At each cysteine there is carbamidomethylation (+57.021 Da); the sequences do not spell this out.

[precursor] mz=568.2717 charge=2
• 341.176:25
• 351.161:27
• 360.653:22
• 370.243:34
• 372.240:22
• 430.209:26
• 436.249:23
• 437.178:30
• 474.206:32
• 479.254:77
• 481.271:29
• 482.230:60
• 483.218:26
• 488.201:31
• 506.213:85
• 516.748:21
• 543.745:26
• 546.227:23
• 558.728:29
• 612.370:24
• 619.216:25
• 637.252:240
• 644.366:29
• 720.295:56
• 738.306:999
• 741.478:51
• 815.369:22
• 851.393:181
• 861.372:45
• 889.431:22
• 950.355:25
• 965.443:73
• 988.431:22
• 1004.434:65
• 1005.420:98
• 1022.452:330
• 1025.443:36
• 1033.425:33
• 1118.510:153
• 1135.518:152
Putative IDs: {"IGNITMSEDR": "almost certain"}
Modifications: none; Monoisotopic mass: 1134.5339 Da; Error: -4.5 ppm; Explained intensity: 67%; Bond coverage: 6 of 9; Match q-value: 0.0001; Measured neutral mass: 1134.529 Da
Matched peaks:
• 341.176:25 (?)
• 351.161:27 (?)
• 360.653:22 (y6-18(2+))
• 370.243:34 (?)
• 372.240:22 (?)
• 430.209:26 (?)
• 436.249:23 (?)
• 437.178:30 (?)
• 474.206:32 (?)
• 479.254:77 (?)
• 481.271:29 (b5-18)
• 482.230:60 (?)
• 483.218:26 (y8(2+))
• 488.201:31 (y4-18)
• 506.213:85 (y4)
• 516.748:21 (?)
• 543.745:26 (?)
• 546.227:23 (?)
• 558.728:29 (?)
• 612.370:24 (?)
• 619.216:25 (?)
• 637.252:240 (y5)
• 644.366:29 (?)
• 720.295:56 (y6-18)
• 738.306:999 (y6)
• 741.478:51 (?)
• 815.369:22 (?)
• 851.393:181 (y7)
• 861.372:45 (?)
• 889.431:22 (?)
• 950.355:25 (?)
• 965.443:73 (y8)
• 988.431:22 (?)
• 1004.434:65 (y9-18)
• 1005.420:98 (y9-17)
• 1022.452:330 (y9)
• 1025.443:36 (?)
• 1033.425:33 (?)
• 1118.510:153 (?)
• 1135.518:152 (?)

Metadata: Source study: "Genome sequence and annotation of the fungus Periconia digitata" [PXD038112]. organism=Periconia digitata. Sample details: strain: Y3 (CNCM I-4278); material: mycelium. Digestion enzyme: trypsin. These spectra were measured on timsTOF Pro.